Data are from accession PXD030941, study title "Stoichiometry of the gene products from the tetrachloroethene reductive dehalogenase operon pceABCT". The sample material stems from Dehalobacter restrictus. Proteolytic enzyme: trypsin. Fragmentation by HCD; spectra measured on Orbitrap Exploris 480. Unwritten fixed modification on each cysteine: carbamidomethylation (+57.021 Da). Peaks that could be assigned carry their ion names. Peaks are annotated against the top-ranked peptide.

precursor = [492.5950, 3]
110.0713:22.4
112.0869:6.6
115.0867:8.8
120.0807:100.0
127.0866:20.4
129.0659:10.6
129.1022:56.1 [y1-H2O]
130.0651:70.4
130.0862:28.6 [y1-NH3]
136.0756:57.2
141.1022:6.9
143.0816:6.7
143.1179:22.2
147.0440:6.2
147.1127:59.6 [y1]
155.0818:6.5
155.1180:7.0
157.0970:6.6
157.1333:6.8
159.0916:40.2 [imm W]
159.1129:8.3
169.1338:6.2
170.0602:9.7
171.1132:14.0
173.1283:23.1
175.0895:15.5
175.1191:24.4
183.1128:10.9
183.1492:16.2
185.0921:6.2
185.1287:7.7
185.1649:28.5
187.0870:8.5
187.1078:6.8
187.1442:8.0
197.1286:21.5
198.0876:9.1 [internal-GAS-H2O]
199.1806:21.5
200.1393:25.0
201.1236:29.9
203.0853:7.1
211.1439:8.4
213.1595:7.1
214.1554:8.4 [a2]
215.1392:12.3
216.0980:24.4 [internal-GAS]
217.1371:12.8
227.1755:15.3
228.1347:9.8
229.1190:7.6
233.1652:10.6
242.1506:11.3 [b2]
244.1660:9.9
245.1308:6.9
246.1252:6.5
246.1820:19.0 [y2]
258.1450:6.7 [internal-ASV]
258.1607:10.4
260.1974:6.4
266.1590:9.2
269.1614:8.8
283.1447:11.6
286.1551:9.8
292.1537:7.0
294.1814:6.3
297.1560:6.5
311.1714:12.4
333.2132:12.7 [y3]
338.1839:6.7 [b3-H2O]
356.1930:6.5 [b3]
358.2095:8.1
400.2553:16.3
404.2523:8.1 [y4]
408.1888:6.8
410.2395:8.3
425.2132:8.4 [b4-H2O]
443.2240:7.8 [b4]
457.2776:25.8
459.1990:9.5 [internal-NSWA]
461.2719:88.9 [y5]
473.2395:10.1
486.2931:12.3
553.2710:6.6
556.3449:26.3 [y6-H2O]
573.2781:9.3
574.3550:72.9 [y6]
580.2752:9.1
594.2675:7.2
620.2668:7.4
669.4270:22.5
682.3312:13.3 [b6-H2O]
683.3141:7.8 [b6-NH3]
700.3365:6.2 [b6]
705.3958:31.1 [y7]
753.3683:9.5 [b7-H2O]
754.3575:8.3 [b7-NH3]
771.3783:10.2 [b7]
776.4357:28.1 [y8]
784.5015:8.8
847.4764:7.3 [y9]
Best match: QINSWAAMLGASVK
Estimated confidence: 99%
Chemical formula: C65H106N18O19S | Error: +2.0 ppm | Explained intensity: 38% | Backbone bonds with an ion: 12 of 13 | Protein: Oligopeptidase F (pepF, A0A857DHE3) | Protein's organism: Dehalobacter restrictus | Neutral mass: 1474.763 Da | Residues whose order the peaks leave open: Q1-I2